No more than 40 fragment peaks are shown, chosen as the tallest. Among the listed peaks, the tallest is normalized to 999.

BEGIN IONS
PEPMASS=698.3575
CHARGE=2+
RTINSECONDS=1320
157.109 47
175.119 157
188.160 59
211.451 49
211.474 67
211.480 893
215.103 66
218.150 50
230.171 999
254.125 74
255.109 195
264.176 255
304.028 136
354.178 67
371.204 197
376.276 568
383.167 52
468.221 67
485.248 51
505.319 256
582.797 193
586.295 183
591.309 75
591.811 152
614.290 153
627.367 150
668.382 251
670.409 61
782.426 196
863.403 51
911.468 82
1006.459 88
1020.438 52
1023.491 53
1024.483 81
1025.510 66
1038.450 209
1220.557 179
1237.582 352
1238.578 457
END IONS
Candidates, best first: {"VDRNENYEK(+229.16)": "99%"}
Mods: a TMT 6/10/11-plex tag on K9 | Formula: C56[13C]4H95N16[15N]O21 | Calculated monoisotopic mass: 1394.6993 Da | Precursor error: +0.8 ppm | Matched intensity: 48% | Source protein: Fatty acid-binding protein, intestinal (Fabp2, P55050) | Residues the ladder does not order: V1-D2
Annotation: 215.103 [b2] | 230.171 [tag ion] | 354.178 [b3-NH3] | 371.204 [b3] | 376.276 [y1] | 468.221 [b4-NH3] | 485.248 [b4] | 505.319 [y2] | 582.797 [y7-NH3 2+] | 586.295 [a5] | 591.309 [y7 2+] | 614.290 [b5] | 668.382 [y3] | 782.426 [y4] | 911.468 [y5] | 1020.438 [b8] | 1025.510 [y6]

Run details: The origin of the sample is Mus musculus. The peptides result from digestion with trypsin. Spectrometer: Q Exactive HF.